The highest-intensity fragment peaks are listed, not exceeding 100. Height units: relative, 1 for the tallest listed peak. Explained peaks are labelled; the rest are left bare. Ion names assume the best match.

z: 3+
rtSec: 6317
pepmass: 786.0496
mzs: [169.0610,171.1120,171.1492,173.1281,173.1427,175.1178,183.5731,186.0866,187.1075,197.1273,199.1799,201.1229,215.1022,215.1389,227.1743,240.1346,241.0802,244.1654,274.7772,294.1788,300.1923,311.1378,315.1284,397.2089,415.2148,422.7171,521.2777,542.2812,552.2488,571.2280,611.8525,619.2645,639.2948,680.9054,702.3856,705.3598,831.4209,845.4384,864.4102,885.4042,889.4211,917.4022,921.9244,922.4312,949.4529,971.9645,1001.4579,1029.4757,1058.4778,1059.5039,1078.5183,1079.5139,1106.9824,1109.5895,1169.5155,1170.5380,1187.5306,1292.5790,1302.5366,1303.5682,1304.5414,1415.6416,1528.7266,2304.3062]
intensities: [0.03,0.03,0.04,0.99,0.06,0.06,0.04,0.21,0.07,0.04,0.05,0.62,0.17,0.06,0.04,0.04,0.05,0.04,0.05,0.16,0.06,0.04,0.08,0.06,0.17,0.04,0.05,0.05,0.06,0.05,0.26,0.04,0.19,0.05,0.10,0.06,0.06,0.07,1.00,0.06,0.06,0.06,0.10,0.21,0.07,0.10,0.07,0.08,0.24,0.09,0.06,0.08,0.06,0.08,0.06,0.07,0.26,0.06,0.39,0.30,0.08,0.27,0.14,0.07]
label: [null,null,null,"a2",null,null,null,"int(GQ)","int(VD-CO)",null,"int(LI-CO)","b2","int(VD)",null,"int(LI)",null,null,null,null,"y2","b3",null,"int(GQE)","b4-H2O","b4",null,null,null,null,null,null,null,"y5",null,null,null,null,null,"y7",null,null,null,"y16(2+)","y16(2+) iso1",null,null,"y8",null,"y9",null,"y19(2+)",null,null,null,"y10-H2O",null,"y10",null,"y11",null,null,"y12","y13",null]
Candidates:
- TVVDVGQELIDEGHPQSEEFK, confident
PTMs: none; Elemental formula: C102H158N26O38; Mass error: +1.7 ppm; Intensity explained: 67%; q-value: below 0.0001; Source protein: Spectrin beta chain (MEDL_33066, A0A8S3SNE2); Location: 1462-1482; Protein's organism: Mytilus edulis

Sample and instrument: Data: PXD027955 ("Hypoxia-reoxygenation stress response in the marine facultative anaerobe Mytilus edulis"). Species of origin: Mytilus edulis. Sample conditions: material: digestive gland mitochondria; extract: phosphoprotein enrichment; treatment: hypoxia-reoxygenation (10 min anoxia, 15 min reoxygenation). The proteins had been digested by trypsin. The instrument used was Q Exactive.